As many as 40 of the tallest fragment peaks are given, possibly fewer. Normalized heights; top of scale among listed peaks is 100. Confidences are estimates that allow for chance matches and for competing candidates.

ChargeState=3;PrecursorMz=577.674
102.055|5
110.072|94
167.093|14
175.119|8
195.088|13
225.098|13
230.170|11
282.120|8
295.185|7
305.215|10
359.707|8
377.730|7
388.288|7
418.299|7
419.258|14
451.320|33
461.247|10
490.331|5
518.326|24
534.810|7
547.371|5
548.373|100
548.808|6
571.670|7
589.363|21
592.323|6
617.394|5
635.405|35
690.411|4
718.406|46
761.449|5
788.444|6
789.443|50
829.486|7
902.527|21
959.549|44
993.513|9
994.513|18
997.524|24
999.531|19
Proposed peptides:
- [TMTpro]-NVAEALGHSPK[TMTpro] (very high, 99%)
Elemental formula: C64[13C]14H129N17[15N]4O22; Theoretical neutral mass: 1729.9972 Da; Explained intensity: 80%; Organism: Homo sapiens; Residues whose order the peaks leave open: none
What each peak is: 102.055 is immonium E; 110.072 is immonium H; 167.093 is internal GH-CO; 195.088 is internal GH; 225.098 is internal HS; 282.120 is internal GHS; 305.215 is whole tag; 377.730 is y4-H2O^2; 419.258 is b1; 451.320 is y1; 490.331 is a2; 518.326 is b2; 548.373 is y2; 548.808 is b8^2; 571.670 is prec-H2O^3; 589.363 is b3; 592.323 is b9^2; 617.394 is y3-H2O; 635.405 is y3; 690.411 is a4; 718.406 is b4; 761.449 is a5; 789.443 is b5; 829.486 is y5; 902.527 is b6; 959.549 is b7

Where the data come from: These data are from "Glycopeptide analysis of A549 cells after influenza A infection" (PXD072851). Conditions of this sample: organism: Homo sapiens; influenza A virus; strain: A549; material: cells; fraction: F14. Protease for the digest: trypsin. Fragmentation: HCD.